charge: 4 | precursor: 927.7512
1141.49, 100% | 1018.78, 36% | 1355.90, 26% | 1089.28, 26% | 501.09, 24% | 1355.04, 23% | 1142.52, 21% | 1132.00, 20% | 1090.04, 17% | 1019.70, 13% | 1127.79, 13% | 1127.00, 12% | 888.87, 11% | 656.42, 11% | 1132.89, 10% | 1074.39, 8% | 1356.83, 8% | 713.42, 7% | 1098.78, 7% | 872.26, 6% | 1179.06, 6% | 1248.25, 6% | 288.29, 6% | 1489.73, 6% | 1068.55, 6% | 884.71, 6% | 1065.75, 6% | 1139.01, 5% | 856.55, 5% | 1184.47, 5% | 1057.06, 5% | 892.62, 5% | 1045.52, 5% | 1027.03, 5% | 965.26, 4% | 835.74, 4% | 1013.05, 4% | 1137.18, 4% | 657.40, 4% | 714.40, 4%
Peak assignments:
288.29 → y_2
501.09 → y_9++
888.87 → y_25+++
1089.28 → y_30+++
656.42 → b_6
1045.52 → b_9
1027.03 → b_19++
1355.04 → b_25++
1489.73 → b_28++
1074.39 → b_30+++
713.42 → y_6-NH3
1127.00 → b_21++ or y_31+++
1132.00 → y_21-H2O++ or y_21-NH3++
657.40 → b_6 isotope
714.40 → y_6-NH3 isotope
Candidates:
1. SSRLPDIFEAQIAGLRGQLEALQVDGGRLEAELR | 90%
Modified residues: none; Precursor error: +0.1 ppm; Share of listed intensity explained: 34%; From protein: Keratin, type II cytoskeletal 7 (KRT7, P08729); Residues: 134-167; Protein's organism: Homo sapiens; Measured neutral mass: 3706.976 Da; Residues whose order the peaks leave open: S1-L4, P5-D6, I7-E9, A10-L19, E20-D25, G26-R28, L29-E30, A31-E32, L33-R34

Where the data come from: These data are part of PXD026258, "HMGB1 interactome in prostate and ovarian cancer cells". The analysed material came from Homo sapiens. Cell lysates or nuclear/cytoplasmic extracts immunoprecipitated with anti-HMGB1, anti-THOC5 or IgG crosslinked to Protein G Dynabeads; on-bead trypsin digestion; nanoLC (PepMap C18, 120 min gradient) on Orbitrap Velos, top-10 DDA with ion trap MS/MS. The enzyme used for digestion was trypsin. How were the spectra acquired? On LTQ Orbitrap Velos, using CID. Fragment masses are of low resolution, good to about 0.5 m/z.